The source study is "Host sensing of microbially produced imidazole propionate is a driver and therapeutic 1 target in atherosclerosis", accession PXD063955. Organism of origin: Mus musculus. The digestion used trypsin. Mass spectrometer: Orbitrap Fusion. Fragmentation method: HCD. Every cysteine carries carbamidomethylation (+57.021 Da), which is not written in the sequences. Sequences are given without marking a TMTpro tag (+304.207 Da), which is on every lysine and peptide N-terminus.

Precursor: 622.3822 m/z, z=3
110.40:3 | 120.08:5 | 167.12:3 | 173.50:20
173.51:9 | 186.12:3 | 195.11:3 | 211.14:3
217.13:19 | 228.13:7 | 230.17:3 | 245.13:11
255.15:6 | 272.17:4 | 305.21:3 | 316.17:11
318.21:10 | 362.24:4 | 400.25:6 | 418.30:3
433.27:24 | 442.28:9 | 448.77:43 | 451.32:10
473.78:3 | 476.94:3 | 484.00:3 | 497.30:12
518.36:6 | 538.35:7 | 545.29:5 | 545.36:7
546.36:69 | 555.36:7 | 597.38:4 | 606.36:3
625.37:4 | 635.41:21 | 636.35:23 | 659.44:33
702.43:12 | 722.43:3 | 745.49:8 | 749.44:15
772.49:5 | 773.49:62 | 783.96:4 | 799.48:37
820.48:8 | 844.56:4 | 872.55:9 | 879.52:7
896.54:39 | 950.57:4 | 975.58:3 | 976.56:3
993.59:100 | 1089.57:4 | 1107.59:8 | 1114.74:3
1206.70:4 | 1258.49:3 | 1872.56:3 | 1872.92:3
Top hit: GALINVPPPFLGLPR (prob. 99%)
Mods: only the fixed ones
Molecular formula: C83[13C]7H146N20[15N]2O20
Theoretical neutral mass: 1864.1259 Da
Precursor error: -0.6 ppm
Intensity explained: 72%
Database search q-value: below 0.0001
Organism: Mus musculus
Order taken from the database: G12-L13, P14-R15
Assignments:
110.40:3 unknown | 120.08:5 imm. F | 167.12:3 PP-CO internal | 173.50:20 unknown
173.51:9 unknown | 186.12:3 unknown | 195.11:3 PP internal | 211.14:3 LP internal
217.13:19 PF-CO internal | 228.13:7 IN internal | 230.17:3 unknown | 245.13:11 PF internal
255.15:6 y(2)-NH3 | 272.17:4 y(2) | 305.21:3 tag ion | 316.17:11 unknown
318.21:10 unknown | 362.24:4 b(1) | 400.25:6 y(7) 2+ | 418.30:3 unknown
433.27:24 b(2) | 442.28:9 y(4) | 448.77:43 y(8) 2+ | 451.32:10 unknown
473.78:3 unknown | 476.94:3 unknown | 484.00:3 unknown | 497.30:12 y(9) 2+
518.36:6 a(3) | 538.35:7 unknown | 545.29:5 unknown | 545.36:7 unknown
546.36:69 b(3) | 555.36:7 y(5) | 597.38:4 unknown | 606.36:3 unknown
625.37:4 PPFLGL internal | 635.41:21 unknown | 636.35:23 unknown | 659.44:33 b(4)
702.43:12 y(6) | 722.43:3 unknown | 745.49:8 a(5) | 749.44:15 unknown
772.49:5 unknown | 773.49:62 b(5) | 783.96:4 unknown | 799.48:37 y(7)
820.48:8 unknown | 844.56:4 a(6) | 872.55:9 b(6) | 879.52:7 unknown
896.54:39 y(8) | 950.57:4 unknown | 975.58:3 unknown | 976.56:3 y(9)-NH3
993.59:100 y(9) | 1089.57:4 unknown | 1107.59:8 unknown | 1114.74:3 unknown
1206.70:4 y(11) | 1258.49:3 unknown | 1872.56:3 unknown | 1872.92:3 unknown